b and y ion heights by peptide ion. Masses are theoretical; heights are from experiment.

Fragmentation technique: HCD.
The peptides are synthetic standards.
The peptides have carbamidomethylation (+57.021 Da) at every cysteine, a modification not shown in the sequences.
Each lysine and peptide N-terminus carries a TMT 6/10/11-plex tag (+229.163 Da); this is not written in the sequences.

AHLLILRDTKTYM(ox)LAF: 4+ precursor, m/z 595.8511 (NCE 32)
166.086 = 47 y1
219.637 = 2 b2++
237.123 = 18 y2
276.179 = 8 b3++
301.207 = 2 b1
332.721 = 6 b4++
350.207 = 1 y3
389.263 = 1 b5++
438.266 = 18 b2
540.684 = 4 b10+++
551.350 = 6 b3
559.810 = 5 y7++
574.366 = 14 b11+++
581.369 = 7 b8++
628.721 = 32 b12+++
664.434 = 2 b4
677.732 = 100 b13+++
715.427 = 61 b14+++
739.106 = 35 b15+++
858.981 = 2 y12++
915.523 = 2 y13++

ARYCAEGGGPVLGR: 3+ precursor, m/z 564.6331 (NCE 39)
175.119 = 34 y1
229.158 = 13 b2++
232.140 = 12 y2
271.176 = 12 y5++
299.687 = 2 y6++
301.207 = 2 b1
310.690 = 6 b3++
328.198 = 10 y7++
345.224 = 16 y3
390.705 = 7 b4++
426.223 = 5 b5++
444.293 = 9 y4
490.745 = 18 b6++
519.255 = 6 b7++
541.346 = 13 y5
547.766 = 12 b8++
576.277 = 100 b9++
598.367 = 9 y6
620.372 = 6 b3
624.803 = 27 b10++
655.389 = 11 y7
674.337 = 33 b11++
696.346 = 2 y13++
712.410 = 41 y8
730.880 = 5 b12++
759.390 = 6 b13++
841.453 = 13 y9
912.490 = 6 y10
1072.520 = 3 y11
1151.547 = 7 b9
1235.584 = 2 y12

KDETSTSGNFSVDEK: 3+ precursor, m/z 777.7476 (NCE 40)
294.218 = 3 b1++
351.731 = 93 b2++
376.276 = 67 y1
416.252 = 32 b3++
466.776 = 20 b4++
505.318 = 100 y2
510.292 = 32 b5++
560.816 = 20 b6++
587.428 = 14 b1
604.332 = 28 b7++
620.345 = 78 y3
632.843 = 35 b8++
689.864 = 69 b9++
702.455 = 27 b2
719.414 = 36 y4
763.399 = 9 b10++
806.446 = 51 y5
831.498 = 13 b3
932.545 = 7 b4
953.514 = 15 y6
1019.577 = 9 b5
1120.625 = 4 b6
1124.578 = 6 y8
1207.657 = 5 b7
1211.611 = 5 y9
1264.678 = 4 b8
1378.721 = 12 b9

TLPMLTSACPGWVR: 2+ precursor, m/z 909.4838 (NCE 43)
175.119 = 44 y1
331.218 = 100 b1
444.302 = 38 b2
460.267 = 4 y3
614.341 = 20 y5
672.395 = 16 b4
774.372 = 7 y6
785.479 = 7 b5
845.409 = 6 y7
886.527 = 5 b6
1033.488 = 8 y9
1277.613 = 4 y11
1374.666 = 20 y12

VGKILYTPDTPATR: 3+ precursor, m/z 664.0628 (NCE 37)
175.119 = 35 y1
276.167 = 3 y2
329.239 = 17 b1
347.204 = 2 y3
372.263 = 25 b3++
379.196 = 5 y7++
386.260 = 3 b2
428.805 = 42 b4++
429.719 = 1 y8++
444.257 = 14 y4
485.347 = 61 b5++
545.304 = 100 y5
566.878 = 41 b6++
617.402 = 37 b7++
660.331 = 3 y6
723.442 = 43 b9++
743.518 = 2 b3
757.384 = 17 y7
773.966 = 8 b10++
831.475 = 9 y13++
856.602 = 1 b4
858.011 = 2 b12++
858.432 = 6 y8
908.535 = 3 b13++
969.686 = 2 b5
1021.495 = 7 y9
1132.749 = 1 b6
1134.579 = 3 y10

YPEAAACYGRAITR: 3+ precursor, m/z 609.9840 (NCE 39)
175.119 = 80 y1
276.167 = 11 y2
308.698 = 2 y5++
337.209 = 3 y6++
389.251 = 6 y3
393.234 = 85 b1
418.741 = 7 y7++
460.288 = 20 y4
498.756 = 4 y8++
534.274 = 5 y9++
569.793 = 5 y10++
605.311 = 38 y11++
619.329 = 42 b3
669.833 = 8 y12++
684.832 = 7 b10++
690.366 = 43 b4
718.359 = 100 y13++
720.351 = 4 b11++
761.403 = 27 b5
776.893 = 4 b12++
827.416 = 8 b13++
832.440 = 15 b6
992.471 = 4 b7
1067.542 = 1 y9

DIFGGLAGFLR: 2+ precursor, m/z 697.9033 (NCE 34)
175.119 = 88 y1
288.203 = 5 y2
345.197 = 100 b1
435.271 = 3 y3
458.281 = 39 b2
492.293 = 6 y4
563.330 = 7 y5
605.350 = 16 b3
662.371 = 6 b4
676.414 = 4 y6
719.393 = 16 b5
733.436 = 4 y7
790.457 = 15 y8
832.477 = 13 b6
903.514 = 8 b7
937.525 = 18 y9
960.535 = 17 b8
1050.609 = 16 y10
1107.604 = 9 b9
1220.688 = 5 b10

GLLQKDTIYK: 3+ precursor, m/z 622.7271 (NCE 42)
287.192 = 42 b1
376.276 = 66 y1
400.276 = 62 b2
499.842 = 9 b5++
513.360 = 43 b3
539.339 = 68 y2
557.355 = 100 b6++
607.879 = 35 b7++
641.418 = 27 b4
652.423 = 20 y3
664.421 = 20 b8++
677.411 = 12 y7++
733.953 = 16 y8++
745.953 = 8 b9++
753.471 = 44 y4
790.495 = 3 y9++
868.498 = 22 y5
1113.703 = 6 b6

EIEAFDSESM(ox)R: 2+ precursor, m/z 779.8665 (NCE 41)
175.119 = 58 y1
359.213 = 100 b1
409.186 = 1 y3
472.297 = 36 b2
601.339 = 68 b3
625.261 = 2 y5
672.377 = 62 b4
819.445 = 17 b5
934.472 = 46 b6
1021.504 = 15 b7
1150.547 = 6 b8
1237.579 = 2 b9

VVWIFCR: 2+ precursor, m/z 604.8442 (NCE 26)
175.119 = 61 y1
329.239 = 75 b1
335.150 = 7 y2
428.307 = 56 b2
482.218 = 14 y3
595.302 = 14 y4
614.386 = 35 b3
727.470 = 73 b4
781.381 = 57 y5
874.539 = 69 b5
880.450 = 100 y6
1034.569 = 37 b6

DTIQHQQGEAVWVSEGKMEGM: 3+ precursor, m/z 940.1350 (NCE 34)
150.058 = 4 y1
345.197 = 41 b1
412.727 = 29 b5++
446.245 = 21 b2
476.756 = 68 b6++
540.785 = 44 b7++
559.329 = 37 b3
569.296 = 29 b8++
633.817 = 100 b9++
669.336 = 95 b10++
687.387 = 86 b4
718.870 = 32 b11++
824.446 = 39 b5
881.442 = 26 y6
952.505 = 14 b6
1010.485 = 11 y7
1080.564 = 5 b7
1097.517 = 49 y8
1196.585 = 25 y9
1266.628 = 5 b9
1337.665 = 3 b10
1382.665 = 18 y10
1481.733 = 5 y11

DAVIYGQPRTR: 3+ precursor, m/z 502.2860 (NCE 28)
175.119 = 18 y1
265.164 = 16 y4++
276.167 = 10 y2
345.197 = 17 b1
357.704 = 13 y6++
416.234 = 12 b2
439.236 = 17 y7++
495.778 = 14 y8++
515.303 = 81 b3
529.320 = 24 y4
545.312 = 9 y9++
580.830 = 33 y10++
615.346 = 7 b9++
628.387 = 100 b4
665.869 = 19 b10++
714.401 = 11 y6
791.450 = 9 b5
848.472 = 10 b6
877.464 = 8 y7

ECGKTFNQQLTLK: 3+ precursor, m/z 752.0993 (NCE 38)
359.213 = 30 b1
376.276 = 91 y1
467.265 = 14 b4++
489.360 = 51 y2
517.789 = 19 b5++
519.243 = 13 b2
576.265 = 7 b3
590.407 = 78 y3
591.323 = 16 b6++
648.345 = 48 b7++
703.492 = 58 y4
712.374 = 60 b8++
776.403 = 100 b9++
831.550 = 23 y5
832.945 = 41 b10++
868.527 = 9 y11++
883.469 = 19 b11++
933.523 = 7 b4
940.011 = 11 b12++
948.542 = 17 y12++
959.609 = 9 y6
1034.570 = 5 b5
1073.652 = 9 y7
1220.720 = 5 y8
1295.682 = 5 b7
1321.768 = 4 y9

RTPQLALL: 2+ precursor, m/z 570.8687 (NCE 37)
132.102 = 4 y1
245.186 = 14 y2
356.719 = 22 b4++
386.271 = 4 b1
413.261 = 43 b5++
448.779 = 100 b6++
487.319 = 2 b2
505.321 = 41 b7++
584.372 = 3 b3
654.419 = 2 y6
712.430 = 8 b4
825.514 = 9 b5
896.552 = 25 b6
1009.636 = 3 b7